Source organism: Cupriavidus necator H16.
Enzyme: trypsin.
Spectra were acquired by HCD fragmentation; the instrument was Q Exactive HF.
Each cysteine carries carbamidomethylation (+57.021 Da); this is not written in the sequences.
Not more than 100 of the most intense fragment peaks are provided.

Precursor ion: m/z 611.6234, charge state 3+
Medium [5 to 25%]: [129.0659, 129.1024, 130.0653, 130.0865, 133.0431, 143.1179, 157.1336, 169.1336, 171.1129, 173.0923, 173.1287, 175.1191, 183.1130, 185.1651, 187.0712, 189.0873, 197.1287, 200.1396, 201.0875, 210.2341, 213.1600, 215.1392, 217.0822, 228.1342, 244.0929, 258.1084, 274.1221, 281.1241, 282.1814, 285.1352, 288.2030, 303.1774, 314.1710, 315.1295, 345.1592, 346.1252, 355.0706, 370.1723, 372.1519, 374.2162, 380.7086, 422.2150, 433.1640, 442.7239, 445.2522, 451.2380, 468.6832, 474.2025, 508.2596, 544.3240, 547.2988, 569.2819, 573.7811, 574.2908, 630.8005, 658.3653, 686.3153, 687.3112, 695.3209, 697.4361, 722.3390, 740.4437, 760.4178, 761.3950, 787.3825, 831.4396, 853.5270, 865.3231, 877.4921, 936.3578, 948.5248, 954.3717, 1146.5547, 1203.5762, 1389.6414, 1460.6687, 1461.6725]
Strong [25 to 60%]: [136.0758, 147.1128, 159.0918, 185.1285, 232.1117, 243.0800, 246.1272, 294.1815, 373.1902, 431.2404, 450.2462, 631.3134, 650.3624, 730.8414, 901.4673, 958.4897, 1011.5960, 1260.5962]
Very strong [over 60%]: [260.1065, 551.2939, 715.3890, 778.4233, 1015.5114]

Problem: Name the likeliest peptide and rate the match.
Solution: VCLAEGGMGGWGNLHFK 99%

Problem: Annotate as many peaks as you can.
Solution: 260.1065 b2, 1015.5114 y9, 715.3890 y6, 159.0918 immonium W, 294.1815 y2, 431.2404 y3, 246.1272 CL-CO internal, 1260.5962 y12, 958.4897 y8, 185.1285 LA internal, 901.4673 y7, 730.8414 y14^2+, 232.1117 a2, 147.1128 y1, 373.1902 b3, 157.1336 LA-CO internal, 345.1592 CLA internal, 274.1221 CL internal, 630.8005 y12^2+, 787.3825 y15^2+, 201.0875 AE internal, 687.3112 b7, 508.2596 y9^2+, 228.1342 NL internal, 130.0865 y1-NH3, 173.0923 AE-CO internal, 695.3209 y13^2+, 129.1024 y1-H2O, 544.3240 y4, 244.0929 EGG internal, 658.3653 y5, 686.3153 y13-H2O^2+, 1389.6414 y13, 1146.5547 y10, 1203.5762 y11, 133.0431 immonium C(cam), 315.1295 AEGG internal, 314.1710 LAE internal, 1461.6725 y14 M+1, 573.7811 y10^2+, 474.2025 CLAE internal, 422.2150 GNLH internal, 285.1352 HF internal, 1460.6687 y14, 442.7239 y7-NH3^2+, 451.2380 y7^2+, 187.0712 EG internal, 200.1396 NL-CO internal, 258.1084 AEG internal